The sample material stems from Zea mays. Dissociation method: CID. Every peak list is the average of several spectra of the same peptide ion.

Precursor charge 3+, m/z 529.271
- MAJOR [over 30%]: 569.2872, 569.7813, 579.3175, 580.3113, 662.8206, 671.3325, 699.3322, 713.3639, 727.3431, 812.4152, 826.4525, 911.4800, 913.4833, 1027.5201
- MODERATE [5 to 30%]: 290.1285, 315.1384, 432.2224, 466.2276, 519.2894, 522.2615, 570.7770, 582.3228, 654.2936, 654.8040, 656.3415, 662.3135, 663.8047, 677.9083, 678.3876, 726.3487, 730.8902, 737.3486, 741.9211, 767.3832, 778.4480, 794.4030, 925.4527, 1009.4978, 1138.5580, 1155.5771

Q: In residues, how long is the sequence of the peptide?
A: 13 residues in total.

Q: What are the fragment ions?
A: y4 (519.2894), y5 (656.3415), y6 (713.3639), y7 (826.4525), y8 (913.4833), y9 (1027.5201), y10 (1155.5771), y11++ (671.3325), b11++ (663.8047), y9-H2O (1009.4978), y10-NH3 (1138.5580), y10-H2O++ (569.2872), y10-NH3++ (569.7813), y11-NH3++ (662.8206), b11-H2O++ (654.8040), int(WQ) (315.1384)

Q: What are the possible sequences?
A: LMWQNSLGHC[Carbamidomethyl]VLK, probability 0.99

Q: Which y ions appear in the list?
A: y4, y5, y6, y7, y8, y9, y10 and y11.

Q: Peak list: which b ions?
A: b11.

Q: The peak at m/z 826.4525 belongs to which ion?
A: The peak at m/z 826.4525 comes from y7, that is, the last 7 residues (LGHCVLK), charge 1+.